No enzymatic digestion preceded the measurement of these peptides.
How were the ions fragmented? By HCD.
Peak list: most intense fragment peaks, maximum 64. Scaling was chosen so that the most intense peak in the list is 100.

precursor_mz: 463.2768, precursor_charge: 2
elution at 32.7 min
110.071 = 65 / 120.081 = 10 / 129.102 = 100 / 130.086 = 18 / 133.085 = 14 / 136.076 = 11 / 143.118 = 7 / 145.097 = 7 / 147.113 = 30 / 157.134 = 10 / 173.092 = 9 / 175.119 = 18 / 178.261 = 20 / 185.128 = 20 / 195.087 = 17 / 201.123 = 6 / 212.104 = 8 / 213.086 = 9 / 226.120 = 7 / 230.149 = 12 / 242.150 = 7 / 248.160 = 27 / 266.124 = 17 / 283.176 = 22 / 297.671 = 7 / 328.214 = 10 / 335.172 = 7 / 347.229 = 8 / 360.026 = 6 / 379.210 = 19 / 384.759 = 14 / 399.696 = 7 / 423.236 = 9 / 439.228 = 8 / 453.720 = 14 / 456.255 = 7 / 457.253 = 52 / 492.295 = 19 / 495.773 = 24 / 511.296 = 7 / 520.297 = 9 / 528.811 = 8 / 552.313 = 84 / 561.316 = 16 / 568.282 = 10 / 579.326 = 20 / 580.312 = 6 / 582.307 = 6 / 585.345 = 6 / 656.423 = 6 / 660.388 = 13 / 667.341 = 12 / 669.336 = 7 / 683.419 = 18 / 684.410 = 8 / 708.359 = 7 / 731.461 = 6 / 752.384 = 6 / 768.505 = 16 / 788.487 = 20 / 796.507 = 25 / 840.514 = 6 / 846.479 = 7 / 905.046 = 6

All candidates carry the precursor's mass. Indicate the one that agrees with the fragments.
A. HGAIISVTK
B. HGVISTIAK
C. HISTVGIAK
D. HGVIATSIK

A: HGAIISVTK. A count of matched b and y ions gives 10 for A, 4 for B, 3 for C and 6 for D.

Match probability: 0.99
Assigned peaks:
147.113	y(1)
248.160	y(2)
347.229	y(3)
731.461	y(7)
788.487	y(8)
195.087	b(2)
266.124	b(3)
379.210	b(4)
492.295	b(5)
579.326	b(6)
129.102	y(1)-H2O
130.086	y(1)-NH3
230.149	y(2)-H2O
561.316	b(6)-H2O
660.388	b(7)-H2O
242.150	internal GAI
110.071	imm H